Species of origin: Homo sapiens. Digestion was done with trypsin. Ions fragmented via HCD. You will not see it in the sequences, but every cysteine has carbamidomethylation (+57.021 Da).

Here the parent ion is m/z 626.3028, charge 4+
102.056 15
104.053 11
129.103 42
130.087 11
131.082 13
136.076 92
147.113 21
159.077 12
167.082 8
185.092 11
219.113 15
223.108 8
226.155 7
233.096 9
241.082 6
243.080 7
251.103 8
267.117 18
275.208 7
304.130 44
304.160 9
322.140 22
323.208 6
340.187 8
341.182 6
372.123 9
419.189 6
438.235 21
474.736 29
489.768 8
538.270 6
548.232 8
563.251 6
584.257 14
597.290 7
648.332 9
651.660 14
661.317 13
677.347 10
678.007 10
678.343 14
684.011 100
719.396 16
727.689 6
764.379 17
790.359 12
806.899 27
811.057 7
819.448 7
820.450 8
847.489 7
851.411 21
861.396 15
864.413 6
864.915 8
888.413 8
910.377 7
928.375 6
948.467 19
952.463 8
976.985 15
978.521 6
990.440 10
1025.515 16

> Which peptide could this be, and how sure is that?
ASYMPPKDPGYSTEMKEESVKK (99%)

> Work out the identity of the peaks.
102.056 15 imm(E)
104.053 11 imm(M)
129.103 42 y1-H2O
130.087 11 y1-NH3
131.082 13 a2
136.076 92 imm(Y)
147.113 21 y1
159.077 12 b2
167.082 8 none
185.092 11 none
219.113 15 none
223.108 8 SY-CO internal
226.155 7 PK internal
233.096 9 none
241.082 6 none
243.080 7 none
251.103 8 SY internal
267.117 18 none
275.208 7 y2
304.130 44 b3-H2O
304.160 9 none
322.140 22 b3
323.208 6 PPK internal
340.187 8 none
341.182 6 PKD internal
372.123 9 none
419.189 6 none
438.235 21 PPKD internal
474.736 29 none
489.768 8 y8++
538.270 6 y14+++
548.232 8 none
563.251 6 none
584.257 14 none
597.290 7 none
648.332 9 y11++
651.660 14 y17+++
661.317 13 none
677.347 10 none
678.007 10 none
678.343 14 none
684.011 100 y18+++
719.396 16 y6
727.689 6 y19+++
764.379 17 none
790.359 12 none
806.899 27 y14++
811.057 7 y21+++
819.448 7 none
820.450 8 none
847.489 7 y7
851.411 21 none
861.396 15 none
864.413 6 y15++
864.915 8 y15++ iso1
888.413 8 none
910.377 7 none
928.375 6 none
948.467 19 none
952.463 8 none
976.985 15 y17++
978.521 6 y8
990.440 10 none
1025.515 16 y18++
Looks chimeric with: EMEAELEDER/2 at m/z 625.76, with y2 (304.160), y3 (419.189), y4 (548.232), y5 (661.317), y6 (790.359), y7 (861.396), y8 (990.440)